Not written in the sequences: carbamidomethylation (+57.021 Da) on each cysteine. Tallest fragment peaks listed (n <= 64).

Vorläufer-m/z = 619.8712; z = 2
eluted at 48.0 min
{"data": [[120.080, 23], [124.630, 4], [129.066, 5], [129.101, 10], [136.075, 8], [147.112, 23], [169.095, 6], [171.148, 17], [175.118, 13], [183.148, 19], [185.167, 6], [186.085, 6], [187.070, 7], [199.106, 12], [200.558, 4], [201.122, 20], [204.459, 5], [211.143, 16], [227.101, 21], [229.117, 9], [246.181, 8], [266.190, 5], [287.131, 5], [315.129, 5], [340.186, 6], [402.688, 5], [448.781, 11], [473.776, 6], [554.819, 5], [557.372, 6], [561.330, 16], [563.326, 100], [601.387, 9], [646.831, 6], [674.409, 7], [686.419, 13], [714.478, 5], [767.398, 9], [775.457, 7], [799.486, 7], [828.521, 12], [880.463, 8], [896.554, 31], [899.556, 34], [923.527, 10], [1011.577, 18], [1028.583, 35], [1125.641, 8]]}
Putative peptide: LPEANLLELVK, firm
Modified residues: none | Chemical formula: C57H99N13O17 | Calculated monoisotopic mass: 1237.7282 Da | Bonds covered: 9 of 10 | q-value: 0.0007 | Residues whose order the peaks leave open: L7-E8
What each peak is: 129.101 = y1-H2O; 147.112 = y1; 183.148 = a2; 186.085 = AN internal; 199.106 = PE-CO internal; 211.143 = b2; 227.101 = PE internal; 246.181 = y2; 315.129 = EAN internal; 340.186 = b3; 554.819 = y10-NH3++; 563.326 = y10++; 601.387 = y5; 714.478 = y6; 828.521 = y7; 880.463 = b8; 899.556 = y8; 1011.577 = y9-NH3; 1028.583 = y9; 1125.641 = y10

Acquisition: Protein digestion was performed with trypsin. Instrument: Orbitrap Exploris 480 (fragmentation by HCD).